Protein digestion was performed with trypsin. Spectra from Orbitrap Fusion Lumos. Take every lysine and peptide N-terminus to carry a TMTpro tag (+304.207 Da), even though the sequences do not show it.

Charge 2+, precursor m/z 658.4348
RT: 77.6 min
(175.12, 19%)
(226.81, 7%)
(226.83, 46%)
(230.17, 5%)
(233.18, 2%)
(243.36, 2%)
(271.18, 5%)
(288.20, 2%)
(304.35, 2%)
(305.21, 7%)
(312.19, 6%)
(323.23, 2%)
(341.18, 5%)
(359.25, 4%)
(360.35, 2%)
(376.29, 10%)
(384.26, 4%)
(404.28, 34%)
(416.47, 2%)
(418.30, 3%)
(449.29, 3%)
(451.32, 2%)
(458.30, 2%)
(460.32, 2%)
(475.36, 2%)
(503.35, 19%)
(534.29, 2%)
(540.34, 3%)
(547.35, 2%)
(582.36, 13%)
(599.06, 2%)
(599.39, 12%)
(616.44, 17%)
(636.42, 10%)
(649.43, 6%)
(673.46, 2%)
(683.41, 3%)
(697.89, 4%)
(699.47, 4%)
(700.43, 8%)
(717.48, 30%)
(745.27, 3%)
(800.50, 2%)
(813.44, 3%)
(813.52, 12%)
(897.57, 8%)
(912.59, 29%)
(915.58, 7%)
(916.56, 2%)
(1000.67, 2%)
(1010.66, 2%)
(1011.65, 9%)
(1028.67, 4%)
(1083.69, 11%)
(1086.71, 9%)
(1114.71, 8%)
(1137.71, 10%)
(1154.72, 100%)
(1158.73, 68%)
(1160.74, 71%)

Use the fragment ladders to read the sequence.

The precursor m/z of 658.4348 at charge 2+ translates to a neutral mass of 1314.855 Da.

From the C-terminus, the y series, with water plus one proton (19.018) as its origin:
y1 175.12: +156.10 = R
y2 288.20: +113.08 = L/I
y ion 599.39: +311.19 = a gap, not read here
y ion 700.43: +101.04 = T
y ion 813.52: +113.09 = L/I
y ion 912.59: +99.07 = V
Subtracting the last y ion from MH+: 403.27 = V with the terminal +304.21

b ladder from the N-terminus, baseline proton = 1.007:
b1 404.28: +403.27 = V with the terminal +304.21
b2 503.35: +99.07 = V
b3 616.44: +113.09 = L/I
b4 717.48: +101.04 = T
b6 915.58: +198.10 = perhaps P + T (order unknown)
b7 1028.67: +113.09 = L/I
Going from the last b ion to the whole peptide (MH+ minus water): 269.18 = perhaps L/I + R (order unknown)

Sequence with mass gaps: VVLT<198.10>LLR. L stands for leucine or isoleucine, which have the same mass.

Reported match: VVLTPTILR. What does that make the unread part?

The gap of 198.10 is PT, calculated 198.100.
Total: 1314.856 Da calculated, 1314.855 Da from the precursor.

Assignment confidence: confident, 99%
Explained peaks: y1 at 175.12, y2-NH3 at 271.18, y2 at 288.20, cleaved tag at 305.21, internal-LTP at 312.19, a1 at 376.29, y3-NH3 at 384.26, b1 at 404.28, a2 at 475.36, b2 at 503.35, y5-NH3 at 582.36, y5 at 599.39, b3 at 616.44, precursor-H2O 2+ at 649.43, y6-NH3 at 683.41, b4-H2O at 699.47, y6 at 700.43, b4 at 717.48, y7 at 813.52, b6-H2O at 897.57, y8 at 912.59, b6 at 915.58, a7 at 1000.67, b7-H2O at 1010.66, b7 at 1028.67